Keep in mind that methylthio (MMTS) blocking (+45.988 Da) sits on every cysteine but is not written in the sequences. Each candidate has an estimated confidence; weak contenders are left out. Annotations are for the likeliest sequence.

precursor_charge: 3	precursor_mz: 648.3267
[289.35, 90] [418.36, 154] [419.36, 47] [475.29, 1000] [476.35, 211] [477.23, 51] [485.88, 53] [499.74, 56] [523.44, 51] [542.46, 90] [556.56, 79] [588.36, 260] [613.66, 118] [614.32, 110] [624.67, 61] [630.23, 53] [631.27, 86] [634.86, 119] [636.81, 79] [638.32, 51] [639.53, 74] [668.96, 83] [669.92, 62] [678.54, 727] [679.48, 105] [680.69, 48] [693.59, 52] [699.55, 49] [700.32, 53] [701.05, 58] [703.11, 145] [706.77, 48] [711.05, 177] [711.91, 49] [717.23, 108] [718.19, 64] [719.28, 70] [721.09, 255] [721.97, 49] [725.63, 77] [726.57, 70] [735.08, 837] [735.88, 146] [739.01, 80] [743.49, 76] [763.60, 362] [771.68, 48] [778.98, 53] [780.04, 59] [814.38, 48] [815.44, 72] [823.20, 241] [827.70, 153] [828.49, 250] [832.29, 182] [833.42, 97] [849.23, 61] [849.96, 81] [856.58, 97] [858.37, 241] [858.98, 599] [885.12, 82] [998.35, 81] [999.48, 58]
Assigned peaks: y3 = 289.35, y4 = 418.36, y4 13C = 419.36, y5 = 475.29, y5 13C = 476.35, b10^2 = 556.56, y6 = 588.36, b12^2 = 678.54, y13^2 = 701.05, y7 = 717.23, y7 13C = 718.19, b13^2 = 735.08, b14^2 = 763.60, y8-NH3 = 815.44, y15^2 = 823.20, y8 = 832.29, y8 13C = 833.42, b16^2 = 856.58, y16^2 = 858.37, b17^2 = 885.12
Putative IDs:
1) NLADEVKDLLDQ(+0.98)IGEGGR (secure)
Mods: deamidation on Q12
Formula: C81H135N23O32
Calculated mass: 1941.9643 Da
Mass error: -3.1 ppm
Share of listed intensity explained: 54%
Backbone bonds with an ion: 11 of 17
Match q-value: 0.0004
Protein: Myosin heavy chain, muscle (BEMITA_LOCUS1370, A0A9P0A0Z4)

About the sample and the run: Sample organism: Bemisia tabaci. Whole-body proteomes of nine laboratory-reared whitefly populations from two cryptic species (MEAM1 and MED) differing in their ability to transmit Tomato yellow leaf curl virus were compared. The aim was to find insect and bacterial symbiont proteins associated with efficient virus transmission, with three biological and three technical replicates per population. Sample conditions: material: whole adult insects; medium: cotton seedlings. Digested with trypsin. Acquisition instrument: LTQ Orbitrap Velos. The fragment scans are low resolution (about ±0.5 m/z).